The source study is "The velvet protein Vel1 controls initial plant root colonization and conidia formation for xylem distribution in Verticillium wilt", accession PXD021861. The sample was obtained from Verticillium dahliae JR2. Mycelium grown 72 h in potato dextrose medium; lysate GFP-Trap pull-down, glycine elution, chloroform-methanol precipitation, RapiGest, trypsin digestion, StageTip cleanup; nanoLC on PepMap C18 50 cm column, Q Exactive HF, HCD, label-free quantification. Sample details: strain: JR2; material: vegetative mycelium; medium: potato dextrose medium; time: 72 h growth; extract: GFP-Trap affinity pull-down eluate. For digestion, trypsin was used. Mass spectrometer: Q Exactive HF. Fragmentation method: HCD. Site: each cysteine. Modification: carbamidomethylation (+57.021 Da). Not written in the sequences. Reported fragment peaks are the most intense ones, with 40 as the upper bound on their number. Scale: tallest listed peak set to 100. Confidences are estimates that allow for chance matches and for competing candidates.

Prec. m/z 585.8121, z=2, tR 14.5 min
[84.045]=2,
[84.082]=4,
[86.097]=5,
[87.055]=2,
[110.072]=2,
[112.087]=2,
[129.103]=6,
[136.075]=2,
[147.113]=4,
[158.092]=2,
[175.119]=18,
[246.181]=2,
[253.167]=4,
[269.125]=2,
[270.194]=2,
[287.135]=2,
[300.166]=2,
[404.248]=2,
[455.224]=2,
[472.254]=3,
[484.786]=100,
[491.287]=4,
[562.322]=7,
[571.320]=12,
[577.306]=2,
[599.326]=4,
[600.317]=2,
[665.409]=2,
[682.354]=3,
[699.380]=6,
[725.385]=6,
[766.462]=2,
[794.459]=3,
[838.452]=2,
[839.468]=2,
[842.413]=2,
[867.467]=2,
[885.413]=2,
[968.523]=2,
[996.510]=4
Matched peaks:
175.119	y1+ +R
571.320	y5+
699.380	y6+ +Q
484.786	y8++ +LR
472.254	b4+
600.317	b5+ +Q
867.467	b8+ +PAV
996.510	b9+ +E
158.092	y1-NH3+
287.135	y2-NH3+
682.354	y6-NH3+
838.452	y7-NH3+
455.224	b4-NH3+
968.523	a9+
577.306	parent-NH3++
270.194	internal-LR
84.045	imm E-H2O
86.097	imm L/I
112.087	imm R-NH3
Assignment: SDLRQPAVER
Estimated confidence: 90%
Molecular formula: C48H83N17O17
Backbone bonds with an ion: 5 of 9
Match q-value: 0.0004
Measured neutral mass: 1169.610 Da